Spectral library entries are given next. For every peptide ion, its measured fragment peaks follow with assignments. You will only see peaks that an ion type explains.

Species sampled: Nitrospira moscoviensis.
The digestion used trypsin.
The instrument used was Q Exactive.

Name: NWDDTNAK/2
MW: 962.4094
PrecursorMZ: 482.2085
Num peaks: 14
84.081 63 imm K-NH3
87.055 66 a1
88.039 56 imm D
129.102 79 y1-H2O
130.086 27 y1-NH3
147.111 61 y1
159.091 87 imm W
218.149 52 y2
273.133 100 a2
332.191 29 y3
433.239 40 y4
548.262 36 y5
663.295 71 y6
849.375 31 y7
Est. probability: 99%

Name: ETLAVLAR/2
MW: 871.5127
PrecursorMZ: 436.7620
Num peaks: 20
72.081 14 imm V
84.045 7 imm E-H2O
86.097 100 imm L/I
102.055 6 a1
157.133 5 int LA-CO
175.118 20 y1
185.127 6 int LA
203.101 6 a2
213.086 11 b2-H2O
229.129 5 y2-NH3
231.095 4 b2
246.155 7 y2
284.195 3 int LAV
326.169 10 b3-H2O
342.212 3 y3-NH3
359.238 20 y3
397.207 5 b4-H2O
458.306 24 y4
529.343 29 y5
642.427 12 y6
Est. probability: 99%

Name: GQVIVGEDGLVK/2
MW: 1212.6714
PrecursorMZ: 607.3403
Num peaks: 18
84.045 11 imm E-H2O
84.081 8 imm K-NH3
86.097 25 imm L/I
102.055 18 imm E
129.102 11 y1-H2O
130.086 8 y1-NH3
147.112 18 y1
169.060 26 b2-NH3
185.163 12 int VI-CO
186.086 100 b2
187.071 16 int GE
213.159 7 int VI
246.180 8 y2
285.154 41 b3
416.285 12 y4
717.375 22 y7
816.441 22 y8
929.526 14 y9
Est. probability: 99%

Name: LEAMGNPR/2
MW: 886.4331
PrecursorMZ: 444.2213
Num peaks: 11
70.066 17 imm P
84.044 4 imm E-H2O
86.097 100 imm L/I
104.053 4 imm M
112.087 4 imm R-NH3
158.092 4 y1-NH3
175.118 8 y1
255.143 6 y2-NH3
272.170 5 y2
386.213 10 y3
774.349 7 y7
Est. probability: 98%